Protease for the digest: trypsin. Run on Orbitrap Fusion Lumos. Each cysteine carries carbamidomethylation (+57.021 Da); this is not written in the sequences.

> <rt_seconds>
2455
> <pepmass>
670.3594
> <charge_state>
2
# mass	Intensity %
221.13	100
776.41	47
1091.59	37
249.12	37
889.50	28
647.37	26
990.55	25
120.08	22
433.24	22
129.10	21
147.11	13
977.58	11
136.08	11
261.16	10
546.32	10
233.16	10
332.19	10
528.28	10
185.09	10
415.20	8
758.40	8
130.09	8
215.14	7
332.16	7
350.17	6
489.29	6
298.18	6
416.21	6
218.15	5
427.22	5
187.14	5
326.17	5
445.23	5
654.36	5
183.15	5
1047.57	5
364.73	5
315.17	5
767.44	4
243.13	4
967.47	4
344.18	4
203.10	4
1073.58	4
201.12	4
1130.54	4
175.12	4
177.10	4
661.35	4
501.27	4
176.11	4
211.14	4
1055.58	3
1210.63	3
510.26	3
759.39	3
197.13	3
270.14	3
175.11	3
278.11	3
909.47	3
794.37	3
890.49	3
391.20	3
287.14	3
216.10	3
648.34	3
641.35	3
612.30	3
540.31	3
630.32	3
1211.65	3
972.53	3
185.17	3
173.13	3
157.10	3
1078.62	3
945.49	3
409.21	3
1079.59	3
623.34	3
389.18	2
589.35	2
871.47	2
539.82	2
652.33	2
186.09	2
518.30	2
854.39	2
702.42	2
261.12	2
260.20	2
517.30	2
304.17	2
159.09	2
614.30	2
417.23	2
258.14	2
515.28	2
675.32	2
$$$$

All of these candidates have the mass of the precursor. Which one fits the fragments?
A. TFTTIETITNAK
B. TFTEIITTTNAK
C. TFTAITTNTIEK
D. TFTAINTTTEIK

A, namely TFTTIETITNAK.

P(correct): 0.99
Fragment annotation: 221.13 = a_2, 776.41 = y_7, 1091.59 = y_10, 249.12 = b_2, 889.50 = y_8, 647.37 = y_6, 990.55 = y_9, 120.08 = imm. F, 433.24 = y_4, 129.10 = y_1-H2O, 147.11 = y_1, 546.32 = y_5, 332.19 = y_3, 185.09 = int(TT-H2O), 758.40 = y_7-H2O, 130.09 = y_1-NH3, 215.14 = int(TI), 332.16 = b_3-H2O, 350.17 = b_3, 416.21 = y_4-NH3, 218.15 = y_2, 187.14 = int(TI-CO), 326.17 = int(TIE-H2O), 445.23 = int(TTIE), 315.17 = y_3-NH3, 243.13 = int(IE), 344.18 = int(TIE), 203.10 = int(TT), 1073.58 = y_10-H2O, 201.12 = y_2-NH3, 759.39 = y_7-NH3, 197.13 = int(TI-H2O), 175.11 = int(TT-CO), 287.14 = int(TNA), 216.10 = int(TN), 186.09 = int(NA)